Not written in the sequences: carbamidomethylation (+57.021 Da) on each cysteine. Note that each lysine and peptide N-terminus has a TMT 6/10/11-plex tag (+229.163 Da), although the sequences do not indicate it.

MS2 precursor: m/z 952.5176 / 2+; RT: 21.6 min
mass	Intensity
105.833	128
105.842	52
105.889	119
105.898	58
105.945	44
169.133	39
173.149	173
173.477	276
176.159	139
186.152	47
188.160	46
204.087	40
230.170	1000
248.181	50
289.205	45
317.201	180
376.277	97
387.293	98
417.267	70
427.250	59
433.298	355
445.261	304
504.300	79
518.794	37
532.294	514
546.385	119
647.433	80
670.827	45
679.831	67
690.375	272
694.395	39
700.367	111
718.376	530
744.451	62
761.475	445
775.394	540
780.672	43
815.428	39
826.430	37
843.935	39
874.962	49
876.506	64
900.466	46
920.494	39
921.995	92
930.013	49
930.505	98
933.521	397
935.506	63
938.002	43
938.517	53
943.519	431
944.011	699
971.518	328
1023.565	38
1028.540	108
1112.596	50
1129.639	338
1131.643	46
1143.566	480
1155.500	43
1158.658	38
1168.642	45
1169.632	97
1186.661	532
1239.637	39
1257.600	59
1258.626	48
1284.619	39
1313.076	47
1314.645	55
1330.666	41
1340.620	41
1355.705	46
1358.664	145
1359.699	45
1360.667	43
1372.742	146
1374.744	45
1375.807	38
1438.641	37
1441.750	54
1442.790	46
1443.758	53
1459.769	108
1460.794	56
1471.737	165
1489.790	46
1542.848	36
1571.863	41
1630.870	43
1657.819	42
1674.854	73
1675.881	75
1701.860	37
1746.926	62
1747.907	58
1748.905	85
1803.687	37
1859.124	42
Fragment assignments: no ion series assigned
Putative IDs: no reliable match
Observed mass: 1903.021 Da

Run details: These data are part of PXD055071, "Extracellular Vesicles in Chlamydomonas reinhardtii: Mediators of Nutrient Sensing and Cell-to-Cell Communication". The biological source of the sample is Chlamydomonas reinhardtii. Sample conditions: material: extracellular vesicles from culture medium. Proteolysis was carried out with trypsin. The peptide ions were fragmented by HCD; the mass spectrometer was Orbitrap Fusion.